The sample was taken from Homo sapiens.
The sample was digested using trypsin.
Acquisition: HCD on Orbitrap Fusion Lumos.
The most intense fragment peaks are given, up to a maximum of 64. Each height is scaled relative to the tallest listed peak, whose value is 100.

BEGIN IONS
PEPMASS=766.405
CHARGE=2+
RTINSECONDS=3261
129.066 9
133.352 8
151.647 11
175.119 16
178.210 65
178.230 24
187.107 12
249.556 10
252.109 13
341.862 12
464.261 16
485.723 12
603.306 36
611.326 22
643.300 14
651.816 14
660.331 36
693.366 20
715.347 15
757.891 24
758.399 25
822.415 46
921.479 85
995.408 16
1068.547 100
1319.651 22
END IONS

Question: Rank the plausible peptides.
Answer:
- LVNHFVEEFK(gg)R (prob. 99%)

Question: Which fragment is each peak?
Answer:
- 175.12: y1
- 693.37: y4
- 822.42: y5
- 921.48: y6
- 1068.55: y7
- 603.31: y8^2+
- 1319.65: y9
- 660.33: y9^2+
- 464.26: b4
- 611.33: b5
- 651.82: y9-NH3^2+
- 757.89: precursor-NH3^2+
- 252.11: int. NH
- 758.40: precursor-NH3^2+ isotope

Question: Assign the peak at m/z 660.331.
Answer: At m/z 660.331: y9^2+, corresponding to the last 9 residues (NHFVEEFKR), charge 2+.